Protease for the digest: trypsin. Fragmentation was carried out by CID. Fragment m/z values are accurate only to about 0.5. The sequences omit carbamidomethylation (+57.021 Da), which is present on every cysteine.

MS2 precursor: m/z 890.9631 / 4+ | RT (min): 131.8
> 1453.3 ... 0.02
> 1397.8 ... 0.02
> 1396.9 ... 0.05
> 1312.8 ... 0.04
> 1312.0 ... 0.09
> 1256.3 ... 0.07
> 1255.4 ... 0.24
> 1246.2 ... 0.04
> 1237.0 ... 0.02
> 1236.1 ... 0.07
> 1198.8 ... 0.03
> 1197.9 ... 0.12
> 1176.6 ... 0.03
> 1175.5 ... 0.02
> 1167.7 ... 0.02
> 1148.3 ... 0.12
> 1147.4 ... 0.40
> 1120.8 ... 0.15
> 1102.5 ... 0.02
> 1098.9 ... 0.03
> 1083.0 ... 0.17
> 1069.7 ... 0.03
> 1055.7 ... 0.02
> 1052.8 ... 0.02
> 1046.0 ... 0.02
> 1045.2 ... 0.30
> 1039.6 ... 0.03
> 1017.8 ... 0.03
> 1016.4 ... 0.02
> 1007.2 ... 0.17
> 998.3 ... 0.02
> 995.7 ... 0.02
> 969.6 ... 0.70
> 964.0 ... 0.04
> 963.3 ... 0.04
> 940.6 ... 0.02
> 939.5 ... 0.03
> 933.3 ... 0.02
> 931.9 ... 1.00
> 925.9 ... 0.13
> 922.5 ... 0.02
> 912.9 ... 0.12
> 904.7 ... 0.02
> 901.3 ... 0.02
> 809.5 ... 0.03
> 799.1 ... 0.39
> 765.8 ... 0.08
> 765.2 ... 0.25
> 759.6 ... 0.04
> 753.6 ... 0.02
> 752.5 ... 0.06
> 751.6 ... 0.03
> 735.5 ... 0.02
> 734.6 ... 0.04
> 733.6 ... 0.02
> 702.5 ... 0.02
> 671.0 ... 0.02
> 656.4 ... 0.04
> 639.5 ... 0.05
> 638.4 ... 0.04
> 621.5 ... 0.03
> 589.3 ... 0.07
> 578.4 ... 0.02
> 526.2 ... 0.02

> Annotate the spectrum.
526.2 b_5-17 | 589.3 y_5 | 638.4 b_6-18 | 656.4 b_6 | 702.5 y_6 | 752.5 b_7-17 | 753.6 b_7-17 isotope | 765.2 y_21(3+) | 799.1 y_22(3+) | 809.5 b_8-17 | 912.9 y_25(3+) | 925.9 y_26-18(3+) or y_26-17(3+) | 931.9 y_26(3+) | 939.5 b_9 | 969.6 y_17(2+) | 1007.2 y_28(3+) | 1039.6 y_9 | 1045.2 y_29(3+) | 1052.8 b_10 | 1083.0 y_30(3+) | 1147.4 y_21(2+) | 1167.7 b_11 | 1197.9 y_22(2+) | 1255.4 y_23(2+) | 1312.0 y_24(2+) | 1396.9 y_26(2+) | 1453.3 y_27(2+)

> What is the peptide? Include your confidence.
TTLLNLLGLIDTPSNGHLEFAGEDVTHLPESEK
Confidence: very strong, 99%

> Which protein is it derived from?
ABC transporter ATP-binding protein (B9G79_03540, A0A1Z3N5F4, Bdellovibrio bacteriovorus), residues 48 to 80.